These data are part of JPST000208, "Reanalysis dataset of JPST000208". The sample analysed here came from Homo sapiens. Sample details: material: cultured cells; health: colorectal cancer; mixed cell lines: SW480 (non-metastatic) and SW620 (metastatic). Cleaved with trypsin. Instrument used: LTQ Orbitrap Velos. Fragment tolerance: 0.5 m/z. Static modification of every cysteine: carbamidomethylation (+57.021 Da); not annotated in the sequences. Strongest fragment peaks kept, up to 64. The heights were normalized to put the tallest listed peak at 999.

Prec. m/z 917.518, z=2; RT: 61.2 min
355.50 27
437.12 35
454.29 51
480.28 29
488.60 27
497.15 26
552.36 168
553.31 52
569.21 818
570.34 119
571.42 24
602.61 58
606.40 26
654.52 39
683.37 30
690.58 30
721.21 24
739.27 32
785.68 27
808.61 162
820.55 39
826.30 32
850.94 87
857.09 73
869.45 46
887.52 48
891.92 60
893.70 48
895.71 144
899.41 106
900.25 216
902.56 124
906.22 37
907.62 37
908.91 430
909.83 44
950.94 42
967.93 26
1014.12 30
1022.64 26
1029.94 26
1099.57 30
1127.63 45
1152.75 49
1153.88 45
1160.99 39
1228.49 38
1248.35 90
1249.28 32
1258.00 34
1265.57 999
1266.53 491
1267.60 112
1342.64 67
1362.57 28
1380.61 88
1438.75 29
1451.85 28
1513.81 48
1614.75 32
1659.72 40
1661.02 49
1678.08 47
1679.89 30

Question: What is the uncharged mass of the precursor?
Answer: The calculation (m/z − 1.00728) × 2 returns 1833.021 Da.

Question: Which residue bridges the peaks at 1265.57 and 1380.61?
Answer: The interval measures 115.04 and matches aspartate (D), residue mass 115.03.

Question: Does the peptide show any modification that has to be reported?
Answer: No modifications to list.

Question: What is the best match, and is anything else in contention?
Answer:
1) RLIADLGSTSITNLGFR (very strong)

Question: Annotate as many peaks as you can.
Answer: 437.12 b(4)-17, 552.36 b(5)-17, 553.31 b(5)-17 isotope, 569.21 b(5), 570.34 b(5) isotope, 739.27 b(7), 826.30 b(8), 899.41 a(9), 908.91 prec-18^2, 1099.57 a(11), 1127.63 b(11), 1228.49 b(12), 1265.57 y(12), 1266.53 y(12) isotope, 1342.64 b(13), 1362.57 y(13)-18, 1380.61 y(13), 1438.75 b(14)-17

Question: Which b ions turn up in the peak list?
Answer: b5, b7, b8, b11, b12 and b13.